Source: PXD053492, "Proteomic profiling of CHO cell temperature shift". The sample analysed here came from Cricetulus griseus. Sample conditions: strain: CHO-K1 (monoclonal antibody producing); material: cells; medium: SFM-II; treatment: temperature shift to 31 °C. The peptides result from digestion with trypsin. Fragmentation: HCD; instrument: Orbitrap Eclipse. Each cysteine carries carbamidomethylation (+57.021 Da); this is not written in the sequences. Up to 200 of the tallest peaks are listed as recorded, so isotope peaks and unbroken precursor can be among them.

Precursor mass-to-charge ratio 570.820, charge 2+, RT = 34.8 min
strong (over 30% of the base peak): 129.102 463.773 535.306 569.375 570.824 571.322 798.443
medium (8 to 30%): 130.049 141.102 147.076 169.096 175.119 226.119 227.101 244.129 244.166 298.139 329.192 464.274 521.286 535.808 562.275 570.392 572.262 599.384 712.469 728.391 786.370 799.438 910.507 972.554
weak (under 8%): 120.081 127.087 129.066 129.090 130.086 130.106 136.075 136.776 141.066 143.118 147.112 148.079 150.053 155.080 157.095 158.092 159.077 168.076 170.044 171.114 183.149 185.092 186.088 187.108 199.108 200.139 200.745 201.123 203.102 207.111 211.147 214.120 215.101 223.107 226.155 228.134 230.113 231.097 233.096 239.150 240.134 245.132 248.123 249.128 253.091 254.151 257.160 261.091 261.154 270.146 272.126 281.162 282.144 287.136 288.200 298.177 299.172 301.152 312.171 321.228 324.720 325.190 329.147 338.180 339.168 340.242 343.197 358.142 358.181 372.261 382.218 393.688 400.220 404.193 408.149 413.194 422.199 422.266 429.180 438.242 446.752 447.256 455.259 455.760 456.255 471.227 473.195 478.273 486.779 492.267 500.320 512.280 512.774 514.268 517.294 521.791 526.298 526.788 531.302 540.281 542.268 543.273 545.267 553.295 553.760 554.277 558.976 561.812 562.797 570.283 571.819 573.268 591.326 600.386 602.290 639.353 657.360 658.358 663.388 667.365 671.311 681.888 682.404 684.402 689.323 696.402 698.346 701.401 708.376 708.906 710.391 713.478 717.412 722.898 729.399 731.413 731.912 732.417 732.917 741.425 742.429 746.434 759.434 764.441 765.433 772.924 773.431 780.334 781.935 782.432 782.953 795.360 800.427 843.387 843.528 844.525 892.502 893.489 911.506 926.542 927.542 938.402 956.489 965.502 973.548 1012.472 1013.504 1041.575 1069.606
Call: APEMIVQKPK, 90%
Mods: none
Chemical formula: C51H89N13O14S
Bond coverage: 9 of 9
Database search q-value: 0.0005
Order not fixed by the main ion series: none
Assigned peaks:
147.112 y1
244.166 y2
372.261 y3
500.320 y4
599.384 y5
712.469 y6
422.266 y7²⁺
972.554 y8
486.779 y8²⁺
1069.606 y9
535.306 y9²⁺
169.096 b2
298.139 b3
429.180 b4
542.268 b5
129.102 y1-H2O
130.086 y1-NH3
226.155 y2-H2O
478.273 y8-NH3²⁺
526.298 y9-H2O²⁺
526.788 y9-NH3²⁺
141.102 a2
270.146 a3
514.268 a5
561.812 precursor-H2O²⁺
570.824 precursor²⁺
358.142 int PEM
471.227 int PEMI
130.106 y1-H2O isotope
535.808 y9²⁺ isotope
543.273 b5 isotope
600.386 y5 isotope
713.478 y6 isotope